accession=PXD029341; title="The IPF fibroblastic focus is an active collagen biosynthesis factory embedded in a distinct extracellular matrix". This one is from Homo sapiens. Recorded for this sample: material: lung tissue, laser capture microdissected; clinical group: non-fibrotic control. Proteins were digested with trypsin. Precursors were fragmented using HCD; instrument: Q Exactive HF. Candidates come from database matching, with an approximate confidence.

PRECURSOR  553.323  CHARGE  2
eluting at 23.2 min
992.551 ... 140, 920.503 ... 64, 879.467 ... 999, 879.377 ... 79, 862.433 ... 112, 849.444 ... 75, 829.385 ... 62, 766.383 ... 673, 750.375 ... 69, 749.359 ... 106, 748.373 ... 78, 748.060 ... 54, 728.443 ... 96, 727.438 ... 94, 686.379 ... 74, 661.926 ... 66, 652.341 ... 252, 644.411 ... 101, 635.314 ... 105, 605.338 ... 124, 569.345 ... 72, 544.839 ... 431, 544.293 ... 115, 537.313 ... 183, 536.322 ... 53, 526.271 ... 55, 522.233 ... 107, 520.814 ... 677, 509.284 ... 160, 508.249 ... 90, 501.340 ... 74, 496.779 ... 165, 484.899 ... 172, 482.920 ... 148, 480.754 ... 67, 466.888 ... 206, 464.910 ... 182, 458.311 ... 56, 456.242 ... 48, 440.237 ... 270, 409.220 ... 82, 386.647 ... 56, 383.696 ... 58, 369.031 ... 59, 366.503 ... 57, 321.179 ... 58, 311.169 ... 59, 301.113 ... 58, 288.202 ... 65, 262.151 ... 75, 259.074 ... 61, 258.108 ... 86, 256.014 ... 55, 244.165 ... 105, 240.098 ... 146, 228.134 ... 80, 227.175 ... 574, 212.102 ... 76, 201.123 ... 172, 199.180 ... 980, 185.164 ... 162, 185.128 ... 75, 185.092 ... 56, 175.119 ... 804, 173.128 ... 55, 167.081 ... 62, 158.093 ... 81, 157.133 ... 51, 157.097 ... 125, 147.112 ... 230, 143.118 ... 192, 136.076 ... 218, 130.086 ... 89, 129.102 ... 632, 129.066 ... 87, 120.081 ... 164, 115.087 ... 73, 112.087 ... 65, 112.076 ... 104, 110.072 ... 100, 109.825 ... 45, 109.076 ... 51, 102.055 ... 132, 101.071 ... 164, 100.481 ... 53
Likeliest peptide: ILINDAYKR
Match confidence: high, 99%
Formula: C50H84N14O14; Monoisotopic mass: 1104.6291 Da; Intensity explained: 45%; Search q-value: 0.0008; Neutral mass: 1104.631 Da; Stretches of unproven order: A6-K8
Ions assigned:
immonium R-NH3	112.087
immonium Y	136.076
y1-NH3	158.093
y1	175.119
a2	199.180
b2	227.175
int IN	228.134
int NDA	301.113
y6++	383.696
y7++	440.237
int LIND	456.242
y8++	496.779
y4	537.313
y5-NH3	635.314
y5	652.341
y6-H2O	748.373
y6-NH3	749.359
y6	766.383
y7-NH3	862.433
y7	879.467
y8	992.551